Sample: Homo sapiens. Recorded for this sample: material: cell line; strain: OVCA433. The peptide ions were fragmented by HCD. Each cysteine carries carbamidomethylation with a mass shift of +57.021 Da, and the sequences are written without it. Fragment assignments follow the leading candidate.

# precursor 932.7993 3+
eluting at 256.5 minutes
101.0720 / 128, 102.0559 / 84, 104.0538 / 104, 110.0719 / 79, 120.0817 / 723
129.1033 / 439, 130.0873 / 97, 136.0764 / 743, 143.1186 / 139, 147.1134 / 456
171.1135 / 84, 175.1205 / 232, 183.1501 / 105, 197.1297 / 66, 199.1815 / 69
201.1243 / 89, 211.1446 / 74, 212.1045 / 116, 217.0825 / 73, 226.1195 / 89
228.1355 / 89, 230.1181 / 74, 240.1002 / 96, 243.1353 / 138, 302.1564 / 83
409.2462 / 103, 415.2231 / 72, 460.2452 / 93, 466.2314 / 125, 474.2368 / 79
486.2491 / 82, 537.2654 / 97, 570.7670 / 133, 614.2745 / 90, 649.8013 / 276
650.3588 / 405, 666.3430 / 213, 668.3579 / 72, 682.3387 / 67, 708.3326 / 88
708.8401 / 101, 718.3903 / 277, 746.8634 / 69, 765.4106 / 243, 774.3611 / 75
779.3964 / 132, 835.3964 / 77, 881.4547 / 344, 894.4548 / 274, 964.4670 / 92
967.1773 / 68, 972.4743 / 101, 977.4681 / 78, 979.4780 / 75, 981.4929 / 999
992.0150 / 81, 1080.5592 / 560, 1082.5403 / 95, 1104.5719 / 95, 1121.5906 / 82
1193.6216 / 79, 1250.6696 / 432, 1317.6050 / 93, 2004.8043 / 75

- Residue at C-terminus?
  Lysine (K)

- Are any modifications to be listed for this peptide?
  No modification to report.

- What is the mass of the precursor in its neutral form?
  It is 2795.376 Da, since (m/z − 1.00728) × 3 gives that value.

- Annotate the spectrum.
  147.1134 -> y1 +K, 409.2462 -> y3 +YV, 666.3430 -> y5 +EQ, 765.4106 -> y6 +V, 894.4548 -> y7 +E, 981.4929 -> y8 +S, 1080.5592 -> y9 +V, 1250.6696 -> y11 +GI, 466.2314 -> b5, 537.2654 -> b6 +A, 650.3588 -> b7 +L, 779.3964 -> b8 +E, 129.1033 -> y1-H2O, 130.0873 -> y1-NH3, 964.4670 -> y8-NH3, 977.4681 -> b10-H2O, 143.1186 -> int. VA-CO, 171.1135 -> int. VA, 197.1297 -> int. PV, 217.0825 -> int. ES, 243.1353 -> int. LE, 302.1564 -> int. AVM, 415.2231 -> int. VSEV, 101.0720 -> immonium Q, 102.0559 -> immonium E, 104.0538 -> immonium M, 136.0764 -> immonium Y

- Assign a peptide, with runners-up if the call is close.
  PDGPVALEESYSAVMGIVSEVEQYVK
Estimated confidence: confident
Alternatives: -